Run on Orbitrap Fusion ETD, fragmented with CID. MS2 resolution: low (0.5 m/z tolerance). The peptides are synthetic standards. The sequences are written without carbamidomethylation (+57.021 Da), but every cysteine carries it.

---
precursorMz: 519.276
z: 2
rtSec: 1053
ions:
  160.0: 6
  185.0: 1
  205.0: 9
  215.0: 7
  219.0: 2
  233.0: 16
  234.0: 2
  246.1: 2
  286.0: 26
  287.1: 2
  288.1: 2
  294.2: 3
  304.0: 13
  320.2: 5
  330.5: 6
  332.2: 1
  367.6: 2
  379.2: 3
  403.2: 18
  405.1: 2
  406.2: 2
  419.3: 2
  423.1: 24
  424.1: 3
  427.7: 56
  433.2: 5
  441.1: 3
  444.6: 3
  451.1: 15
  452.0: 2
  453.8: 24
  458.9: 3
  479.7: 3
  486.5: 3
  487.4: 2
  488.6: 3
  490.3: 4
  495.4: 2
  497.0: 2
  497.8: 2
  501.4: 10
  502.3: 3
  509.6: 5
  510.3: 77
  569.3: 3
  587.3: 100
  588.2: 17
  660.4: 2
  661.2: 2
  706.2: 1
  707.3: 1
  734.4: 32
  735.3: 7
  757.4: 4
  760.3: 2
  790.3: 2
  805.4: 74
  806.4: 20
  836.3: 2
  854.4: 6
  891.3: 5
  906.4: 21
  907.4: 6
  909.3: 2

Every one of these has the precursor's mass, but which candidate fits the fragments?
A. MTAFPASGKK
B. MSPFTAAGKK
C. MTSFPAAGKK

The answer is A.

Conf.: 99%
Interpreted peaks: {"y6+": 587.3, "precursor-H2O++": 510.3, "y8+": 805.4, "y7+": 734.4, "b3-H2O+": 286.0, "a4+": 423.1, "y9++": 453.8, "y9+": 906.4, "y8+ M+1": 806.4, "y8++": 403.2, "y6+ M+1": 588.2, "b2+": 233.0, "b4+": 451.1, "b3+": 304.0, "a2+": 205.0, "b2-H2O+": 215.0, "y9+ M+1": 907.4, "b9+": 891.3, "b4-H2O+": 433.2, "y5+": 490.3, "y6++": 294.2, "y6-H2O+": 569.3, "b4+ M+1": 452.0, "y4+": 419.3, "b7+": 706.2}